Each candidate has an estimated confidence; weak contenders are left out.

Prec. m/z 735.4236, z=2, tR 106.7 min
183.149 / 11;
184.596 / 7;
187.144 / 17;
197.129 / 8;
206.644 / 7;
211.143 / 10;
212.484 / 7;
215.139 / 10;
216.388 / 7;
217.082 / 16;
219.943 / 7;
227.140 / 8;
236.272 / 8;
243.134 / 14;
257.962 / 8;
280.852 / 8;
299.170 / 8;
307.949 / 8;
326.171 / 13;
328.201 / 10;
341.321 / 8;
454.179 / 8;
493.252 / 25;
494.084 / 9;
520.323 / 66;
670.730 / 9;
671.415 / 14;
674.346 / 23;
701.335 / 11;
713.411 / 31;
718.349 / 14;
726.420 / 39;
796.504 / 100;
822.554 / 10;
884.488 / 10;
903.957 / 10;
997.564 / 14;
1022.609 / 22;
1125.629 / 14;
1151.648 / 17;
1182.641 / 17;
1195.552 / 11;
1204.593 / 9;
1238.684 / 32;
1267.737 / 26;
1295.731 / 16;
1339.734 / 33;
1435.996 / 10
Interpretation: ITSESRPLLQGLR
Conf.: near certain, 99%
Chemical formula: C63H112N20O20
Theoretical neutral mass: 1468.8362 Da
Precursor mass error: -2.4 ppm
Matched intensity: 65%
Taxon: Chlorobaculum tepidum
Assignments:
796.50 y7
520.32 y9 2+
215.14 b2
674.35 b6
884.49 b8
997.56 b9
1125.63 b10
1182.64 b11
1295.73 b12
328.20 y3-NH3
1022.61 y9-NH3
1151.65 y10-NH3
1238.68 y11-NH3
1339.73 y12-NH3
197.13 b2-H2O
187.14 a2
1267.74 a12
726.42 precursor-H2O 2+
183.15 internal-PL-CO
211.14 internal-PL
217.08 internal-SE
299.17 internal-LQG

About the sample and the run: Sample: Chlorobaculum tepidum TLS. Sample details: material: whole cell lysate; time: 40 hours post incubation. Proteolytic enzyme: trypsin. How were the ions fragmented? By HCD.